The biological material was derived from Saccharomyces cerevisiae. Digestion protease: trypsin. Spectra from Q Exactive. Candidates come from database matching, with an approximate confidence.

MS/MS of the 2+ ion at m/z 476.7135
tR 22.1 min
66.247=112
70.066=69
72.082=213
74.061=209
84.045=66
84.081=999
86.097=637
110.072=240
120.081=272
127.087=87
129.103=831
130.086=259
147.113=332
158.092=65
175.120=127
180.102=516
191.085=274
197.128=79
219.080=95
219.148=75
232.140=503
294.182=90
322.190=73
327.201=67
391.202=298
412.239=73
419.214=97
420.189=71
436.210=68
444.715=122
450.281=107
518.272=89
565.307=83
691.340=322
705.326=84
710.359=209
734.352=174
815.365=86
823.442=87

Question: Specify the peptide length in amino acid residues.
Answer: It has 8 residues.

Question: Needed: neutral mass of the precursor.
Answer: 951.412 Da, i.e. (m/z − 1.00728) × 2.

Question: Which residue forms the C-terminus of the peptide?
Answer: Lysine, i.e. K.

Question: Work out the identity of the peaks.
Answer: 147.113 y1 +K | 294.182 y2 +F | 518.272 y4 +HS | 734.352 y6 +TD | 219.080 b2 +M[+15.9949]A | 129.103 y1-H2O | 130.086 y1-NH3 | 191.085 a2 | 444.715 prec-CH4SO²⁺ | 74.061 immonium T | 84.081 immonium K-NH3 | 110.072 immonium H | 120.081 immonium F

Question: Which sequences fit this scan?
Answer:
1) M[+15.9949]ATDHSFK 0.98

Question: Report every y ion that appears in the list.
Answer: y1, y2, y4 and y6.

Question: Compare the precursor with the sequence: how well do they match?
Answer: The deviation from the calculated m/z of 476.7133 is +0.5 ppm.

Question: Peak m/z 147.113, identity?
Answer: mz=147.113; ion=y1; description=the last residue (K), charge 1+

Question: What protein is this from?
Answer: High osmolarity signaling protein SHO1 (SHO1, P40073), residues 17 to 24.